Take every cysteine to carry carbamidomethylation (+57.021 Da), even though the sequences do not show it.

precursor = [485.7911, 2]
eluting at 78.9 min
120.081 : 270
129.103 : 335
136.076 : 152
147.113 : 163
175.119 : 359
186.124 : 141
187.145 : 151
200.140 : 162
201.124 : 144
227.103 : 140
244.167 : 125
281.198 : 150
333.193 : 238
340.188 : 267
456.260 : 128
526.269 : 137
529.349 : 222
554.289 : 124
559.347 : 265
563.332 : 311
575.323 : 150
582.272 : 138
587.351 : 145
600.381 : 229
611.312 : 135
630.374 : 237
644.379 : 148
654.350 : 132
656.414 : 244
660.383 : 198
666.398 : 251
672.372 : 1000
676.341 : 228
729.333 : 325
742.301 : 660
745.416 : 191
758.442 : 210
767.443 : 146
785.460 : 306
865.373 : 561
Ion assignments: 147.113: y1, 333.193: y2, 575.323: y4, 672.372: y5, 785.460: y6, 186.124: b2, 129.103: y1-H2O, 767.443: y6-H2O, 281.198: b3-H2O, 340.188: internal LPE, 526.269: internal PEIW
Leading candidate: GKLPEIWK
Conf.: very high, 99%
Calculated mass: 969.5648 Da | Mass error: +3.0 ppm | Explained intensity: 32% | Bond coverage: 5 of 7 | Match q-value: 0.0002 | Precursor neutral mass: 969.568 Da | Residues whose order the peaks leave open: G1-K2, E5-I6

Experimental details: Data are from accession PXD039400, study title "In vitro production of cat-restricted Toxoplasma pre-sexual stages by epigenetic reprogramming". The study covers Homo sapiens and Toxoplasma gondii RH. Conditions of this sample: strain: RH AP2XII-1 mAID / AP2XI-2 mAID; material: infected human foreskin fibroblast cells; genotype: AP2XII-1 and AP2XI-2 conditional double knockdown (auxin-inducible degron); treatment: indole-3-acetic acid (AP2 depletion); time: 48 h; medium: DMEM with 10% fetal bovine serum. Digestion was done with trypsin. What were the spectra measured on? Q Exactive HF.